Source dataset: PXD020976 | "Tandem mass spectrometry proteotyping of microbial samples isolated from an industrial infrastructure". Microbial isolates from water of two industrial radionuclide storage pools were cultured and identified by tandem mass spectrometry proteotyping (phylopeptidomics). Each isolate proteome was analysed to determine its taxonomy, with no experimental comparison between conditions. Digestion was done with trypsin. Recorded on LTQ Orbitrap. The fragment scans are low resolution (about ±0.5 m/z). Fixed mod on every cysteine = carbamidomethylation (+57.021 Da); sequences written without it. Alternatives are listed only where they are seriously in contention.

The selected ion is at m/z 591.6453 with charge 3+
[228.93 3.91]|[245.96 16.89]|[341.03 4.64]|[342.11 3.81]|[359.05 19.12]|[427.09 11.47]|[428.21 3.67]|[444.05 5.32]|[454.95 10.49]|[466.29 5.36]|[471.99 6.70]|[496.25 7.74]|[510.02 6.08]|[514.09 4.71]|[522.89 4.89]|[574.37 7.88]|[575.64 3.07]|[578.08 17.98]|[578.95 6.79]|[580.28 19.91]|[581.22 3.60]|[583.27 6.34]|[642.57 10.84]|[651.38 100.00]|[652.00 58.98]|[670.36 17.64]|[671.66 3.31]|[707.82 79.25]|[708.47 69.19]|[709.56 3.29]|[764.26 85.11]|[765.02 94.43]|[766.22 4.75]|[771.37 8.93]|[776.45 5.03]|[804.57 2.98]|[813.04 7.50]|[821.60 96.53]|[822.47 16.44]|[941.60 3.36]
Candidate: MNLIEQIEQEEIKR [very likely, 90%]
PTMs: none | Elemental formula: C75H129N21O26S | Precursor mass error: +0.1 ppm | Explained intensity: 55% | Cleavages seen: 5 of 13 | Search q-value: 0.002 | Protein match: Large ribosomal subunit protein bL19 (rplS, B2U8L3) | Protein positions: 1-14
Ions assigned: 228.93 = b2-NH3; 245.96 = b2; 341.03 = b3-H2O; 359.05 = b3; 510.02 = y12^3+; 522.89 = y8^2+; 578.08 = y9-H2O^2+ or y9-NH3^2+; 583.27 = b5-H2O; 642.57 = y10-H2O^2+ or y10-NH3^2+; 651.38 = y10^2+; 670.36 = b11-H2O^2+; 707.82 = y11^2+; 764.26 = y12^2+; 821.60 = y13^2+